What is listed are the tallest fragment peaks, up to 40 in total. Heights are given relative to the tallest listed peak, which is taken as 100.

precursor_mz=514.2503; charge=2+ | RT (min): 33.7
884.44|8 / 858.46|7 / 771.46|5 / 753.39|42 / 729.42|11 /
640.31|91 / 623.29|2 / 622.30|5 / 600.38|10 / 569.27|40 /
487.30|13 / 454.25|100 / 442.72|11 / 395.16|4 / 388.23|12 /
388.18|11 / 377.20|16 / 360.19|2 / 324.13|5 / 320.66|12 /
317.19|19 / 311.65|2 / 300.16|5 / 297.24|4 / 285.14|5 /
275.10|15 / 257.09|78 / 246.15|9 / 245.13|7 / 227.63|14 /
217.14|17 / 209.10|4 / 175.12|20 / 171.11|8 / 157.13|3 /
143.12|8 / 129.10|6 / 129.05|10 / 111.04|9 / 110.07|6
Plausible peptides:
1. (+42.01)-TMLADHAAR: confident
Mass error: -5.5 ppm | Intensity explained: 83% | Organism: Homo sapiens | Residues the ladder does not order: none
Peak assignments: Imm-H 110.07, y1+ 175.12, internal-HA 209.10, internal-ML-CO 217.14, y4++ 227.63, internal-ML 245.13, y2+ 246.15, b2-H2O+ 257.09, b2+ 275.10, y5++ 285.14, y6-H2O++ 311.65, y3+ 317.19, y6++ 320.66, internal-ADH 324.13, a3+ 360.19, y7++ 377.20, b3+ 388.18, internal-ADHA 395.16, y8++ 442.72, y4+ 454.25, y5+ 569.27, y6-H2O+ 622.30, y6+ 640.31, y7+ 753.39, y8+ 884.44
Probably mixed in: VAEELVAAAR (2+), giving b2+ 171.11, b3+ 300.16, y4+ 388.23, y5+ 487.30, y6+ 600.38, y7+ 729.42, y8+ 858.46

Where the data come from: Sample source (organism): Homo sapiens. Tandem mass spectra were obtained by HCD.